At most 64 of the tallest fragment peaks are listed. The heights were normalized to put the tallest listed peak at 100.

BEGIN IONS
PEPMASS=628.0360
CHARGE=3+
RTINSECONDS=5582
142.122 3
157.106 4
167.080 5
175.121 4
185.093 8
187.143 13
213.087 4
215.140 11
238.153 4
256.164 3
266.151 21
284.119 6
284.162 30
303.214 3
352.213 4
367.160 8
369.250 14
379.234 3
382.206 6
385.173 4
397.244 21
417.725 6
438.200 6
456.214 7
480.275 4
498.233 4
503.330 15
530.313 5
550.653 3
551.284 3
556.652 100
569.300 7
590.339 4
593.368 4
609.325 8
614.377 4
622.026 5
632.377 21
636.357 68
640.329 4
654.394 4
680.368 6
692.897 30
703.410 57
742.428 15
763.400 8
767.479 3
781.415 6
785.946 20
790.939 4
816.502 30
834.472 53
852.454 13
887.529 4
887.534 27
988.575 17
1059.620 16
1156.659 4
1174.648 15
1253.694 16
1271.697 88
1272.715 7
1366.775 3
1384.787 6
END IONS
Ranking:
  LTPSVLPDATAIAESLKR (very strong, 99%)
Modifications: none
Theoretical neutral mass: 1881.0571 Da
Matched intensity: 80%
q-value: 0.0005
Residues whose order the peaks leave open: L1-T2, S15-L16
Fragment matches:
* 167.080 = PS-H2O internal
* 175.121 = y1
* 185.093 = PS internal
* 187.143 = a2
* 213.087 = PD internal
* 215.140 = b2
* 256.164 = AIA internal
* 266.151 = PSV-H2O internal
* 284.162 = PSV internal
* 303.214 = y2
* 352.213 = y6++
* 385.173 = PDAT internal
* 397.244 = PSVL internal
* 503.330 = y4
* 530.313 = y10++
* 556.652 = y16+++
* 593.368 = b6-H2O
* 609.325 = PSVLPD internal
* 622.026 = prec-H2O+++
* 632.377 = y5
* 636.357 = y12++
* 692.897 = y13++
* 703.410 = y6
* 742.428 = y14++
* 785.946 = y15++
* 816.502 = y7
* 834.472 = y16++
* 887.529 = y8
* 988.575 = y9
* 1059.620 = y10
* 1174.648 = y11
* 1253.694 = y12-H2O
* 1271.697 = y12
* 1366.775 = y13-H2O
* 1384.787 = y13

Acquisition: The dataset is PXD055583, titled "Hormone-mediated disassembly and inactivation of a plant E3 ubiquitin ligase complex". Derived from Arabidopsis thaliana. Proteins were digested with trypsin. MS instrument: TripleTOF 5600.